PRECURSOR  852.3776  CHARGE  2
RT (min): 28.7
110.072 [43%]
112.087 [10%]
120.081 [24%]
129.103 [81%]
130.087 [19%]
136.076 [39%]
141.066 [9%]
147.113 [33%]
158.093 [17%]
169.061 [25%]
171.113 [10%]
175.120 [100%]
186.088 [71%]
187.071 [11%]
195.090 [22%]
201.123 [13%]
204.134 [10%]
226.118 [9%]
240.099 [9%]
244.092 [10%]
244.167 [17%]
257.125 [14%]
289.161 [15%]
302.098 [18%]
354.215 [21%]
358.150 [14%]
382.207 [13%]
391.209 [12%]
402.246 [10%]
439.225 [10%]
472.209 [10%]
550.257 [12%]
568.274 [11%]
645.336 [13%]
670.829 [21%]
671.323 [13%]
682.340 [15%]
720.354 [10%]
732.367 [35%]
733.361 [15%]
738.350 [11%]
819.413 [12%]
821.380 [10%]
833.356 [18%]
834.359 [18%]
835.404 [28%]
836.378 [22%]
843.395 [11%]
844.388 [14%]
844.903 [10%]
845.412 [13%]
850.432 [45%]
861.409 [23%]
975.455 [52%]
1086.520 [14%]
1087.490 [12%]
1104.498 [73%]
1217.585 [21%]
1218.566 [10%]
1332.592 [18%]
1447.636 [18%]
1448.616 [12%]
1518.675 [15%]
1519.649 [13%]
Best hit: GQADDIENESNELNR
Estimated probability: 0.99
Modified residues: none
Molecular formula: C66H106N22O31
Error: +0.7 ppm
Precursor neutral mass: 1702.741 Da
Residues whose order the peaks leave open: G1-Q2, N11-E12
Peak labels: imm(R-NH3) at 112.09, a2 at 158.09, b2-NH3 at 169.06, y1 at 175.12, b2 at 186.09, internal-AD at 187.07, b3-NH3 at 240.10, internal-EN at 244.09, b3 at 257.13, y2 at 289.16, internal-ADD at 302.10, y3 at 402.25, internal-DIEN at 472.21, y5 at 645.34, y6 at 732.37, y7-H2O at 843.40, y7-NH3 at 844.39, y7 at 861.41, y8 at 975.46, y9 at 1104.50, y10 at 1217.59, y12 at 1447.64, y13 at 1518.68

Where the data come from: Proteins were subjected to digestion with trypsin. Fragmentation type: HCD.